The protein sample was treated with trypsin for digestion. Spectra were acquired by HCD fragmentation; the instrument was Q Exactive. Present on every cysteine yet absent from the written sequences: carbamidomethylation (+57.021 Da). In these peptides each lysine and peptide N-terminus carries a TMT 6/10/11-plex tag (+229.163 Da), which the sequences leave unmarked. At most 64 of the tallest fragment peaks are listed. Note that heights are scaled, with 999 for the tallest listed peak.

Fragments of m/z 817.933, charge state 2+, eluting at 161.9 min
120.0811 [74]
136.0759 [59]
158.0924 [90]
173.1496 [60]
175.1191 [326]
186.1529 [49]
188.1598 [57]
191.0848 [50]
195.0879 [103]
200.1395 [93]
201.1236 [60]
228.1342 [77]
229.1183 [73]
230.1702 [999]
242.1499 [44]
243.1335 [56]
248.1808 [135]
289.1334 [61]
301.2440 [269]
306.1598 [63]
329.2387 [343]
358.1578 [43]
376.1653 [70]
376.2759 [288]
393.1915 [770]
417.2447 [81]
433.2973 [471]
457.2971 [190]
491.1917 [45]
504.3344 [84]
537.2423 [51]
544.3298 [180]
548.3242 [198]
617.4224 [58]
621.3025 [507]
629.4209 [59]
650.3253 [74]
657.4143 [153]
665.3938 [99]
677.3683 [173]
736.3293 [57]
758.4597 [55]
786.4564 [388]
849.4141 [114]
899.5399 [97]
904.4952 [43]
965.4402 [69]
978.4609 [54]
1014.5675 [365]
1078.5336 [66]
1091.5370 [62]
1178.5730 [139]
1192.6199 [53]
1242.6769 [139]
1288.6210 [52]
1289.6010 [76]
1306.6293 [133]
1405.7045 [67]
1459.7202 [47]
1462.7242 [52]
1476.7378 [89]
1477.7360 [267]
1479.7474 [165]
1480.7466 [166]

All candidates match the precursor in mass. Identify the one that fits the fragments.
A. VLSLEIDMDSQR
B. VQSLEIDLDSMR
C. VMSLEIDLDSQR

Answer: B (VQSLEIDLDSMR). b and y ions matched to peaks: 3 for A, 18 for B and 3 for C.

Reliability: near certain
Assigned peaks: y1-NH3 at 158.0924; y1 at 175.1191; int(SL) at 201.1236; int(ID) at 229.1183; cleaved tag at 230.1702; int(LE) at 243.1335; y2-NH3 at 289.1334; a1 at 301.2440; y2 at 306.1598; b1 at 329.2387; y3-NH3 at 376.1653; y3 at 393.1915; b2 at 457.2971; y4-NH3 at 491.1917; b3 at 544.3298; y5 at 621.3025; a4 at 629.4209; b4 at 657.4143; y6 at 736.3293; a5 at 758.4597; b5 at 786.4564; y7 at 849.4141; b6 at 899.5399; y8 at 978.4609; b7 at 1014.5675; y9 at 1091.5370; y10 at 1178.5730; b9 at 1242.6769; y11-H2O at 1288.6210; y11-NH3 at 1289.6010; y11 at 1306.6293